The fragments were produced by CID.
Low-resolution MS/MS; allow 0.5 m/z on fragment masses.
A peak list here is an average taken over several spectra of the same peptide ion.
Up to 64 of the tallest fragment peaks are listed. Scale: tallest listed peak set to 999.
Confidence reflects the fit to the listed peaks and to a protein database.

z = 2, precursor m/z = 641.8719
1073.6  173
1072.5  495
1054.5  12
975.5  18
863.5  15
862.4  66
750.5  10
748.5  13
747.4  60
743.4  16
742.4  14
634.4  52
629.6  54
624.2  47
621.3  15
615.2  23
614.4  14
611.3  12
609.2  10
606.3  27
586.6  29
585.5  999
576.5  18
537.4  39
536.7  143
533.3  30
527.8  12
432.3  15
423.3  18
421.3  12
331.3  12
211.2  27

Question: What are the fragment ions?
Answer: 432.3: y4, 533.3: y5 +T, 634.4: y6 +T, 747.4: y7 +L, 862.4: y8 +D, 1072.5: y10 +PL, 536.7: y10++, 585.5: y11++ +P, 211.2: b2 +IP, 748.5: y7 isotope, 863.5: y8 isotope, 1073.6: y10 isotope

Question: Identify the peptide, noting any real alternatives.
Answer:
#1 IPPLDLTTTGVR [0.99]

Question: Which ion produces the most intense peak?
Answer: That peak, m/z 585.5, is y11++: the last 11 residues (PPLDLTTTGVR), charge 2+.

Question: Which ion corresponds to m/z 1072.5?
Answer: m/z 1072.5 = y10; the last 10 residues (PLDLTTTGVR), charge 1+.

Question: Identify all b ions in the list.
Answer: b2.